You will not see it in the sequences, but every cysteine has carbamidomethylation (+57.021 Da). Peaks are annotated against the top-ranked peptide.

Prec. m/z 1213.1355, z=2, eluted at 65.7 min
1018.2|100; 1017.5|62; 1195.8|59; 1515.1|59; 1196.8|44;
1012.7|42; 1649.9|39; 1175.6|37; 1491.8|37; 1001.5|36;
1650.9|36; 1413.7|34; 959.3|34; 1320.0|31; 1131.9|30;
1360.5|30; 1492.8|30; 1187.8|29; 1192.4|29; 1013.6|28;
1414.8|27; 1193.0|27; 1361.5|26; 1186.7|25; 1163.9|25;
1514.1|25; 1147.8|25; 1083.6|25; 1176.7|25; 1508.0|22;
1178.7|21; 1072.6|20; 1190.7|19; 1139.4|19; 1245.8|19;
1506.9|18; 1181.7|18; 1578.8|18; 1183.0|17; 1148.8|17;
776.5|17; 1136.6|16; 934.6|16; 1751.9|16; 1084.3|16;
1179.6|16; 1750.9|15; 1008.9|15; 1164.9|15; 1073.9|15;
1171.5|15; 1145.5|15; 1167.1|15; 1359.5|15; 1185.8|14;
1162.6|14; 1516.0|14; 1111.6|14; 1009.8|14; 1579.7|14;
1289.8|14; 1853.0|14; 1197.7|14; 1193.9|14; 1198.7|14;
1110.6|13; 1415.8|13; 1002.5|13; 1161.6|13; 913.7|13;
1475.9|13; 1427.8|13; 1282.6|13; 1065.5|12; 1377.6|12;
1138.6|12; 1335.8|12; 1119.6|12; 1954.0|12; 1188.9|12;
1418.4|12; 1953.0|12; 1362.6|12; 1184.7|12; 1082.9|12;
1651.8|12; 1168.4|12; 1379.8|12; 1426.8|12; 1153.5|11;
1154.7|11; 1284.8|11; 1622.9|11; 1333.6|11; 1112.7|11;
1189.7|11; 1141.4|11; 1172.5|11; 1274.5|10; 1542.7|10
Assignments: [(776.5, "y(7)"), (934.6, "y(9)"), (1012.7, "b(10)"), (1013.6, "b(10) isotope"), (1065.5, "y(10)"), (1136.6, "y(11)"), (1175.6, "b(11)"), (1176.7, "b(11) isotope"), (1413.7, "y(13)"), (1414.8, "y(13) isotope"), (1491.8, "b(14)"), (1492.8, "b(14) isotope"), (1578.8, "b(15)"), (1579.7, "b(15) isotope"), (1649.9, "b(16)"), (1650.9, "b(16) isotope"), (1750.9, "b(17)"), (1953.0, "b(19)"), (1954.0, "y(19)")]
Suggested sequence: QFVPLAGSLVYNAMSATTTVLEL
Certainty: 85%
Other possibilities: other 15%
PTMs: none; Molecular formula: C110H177N25O34S; Calculated monoisotopic mass: 2424.2610 Da; Mass error: -1.9 ppm; Bond coverage: 10 of 22; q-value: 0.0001; Protein match: NEDD8-activating enzyme E1 regulatory subunit (CHLRE_01g002350v5, A0A2K3E4R9); Residues: 574-596; Organism: Chlamydomonas reinhardtii; Residues whose order the peaks leave open: Q1-P4, L5-V10, V20-L23

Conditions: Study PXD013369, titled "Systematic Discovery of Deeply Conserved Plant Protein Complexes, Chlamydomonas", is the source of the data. The sample originates from Chlamydomonas reinhardtii. enzyme=trypsin. MS/MS fragmentation: CID. Expect fragment mass errors of up to 0.5 m/z.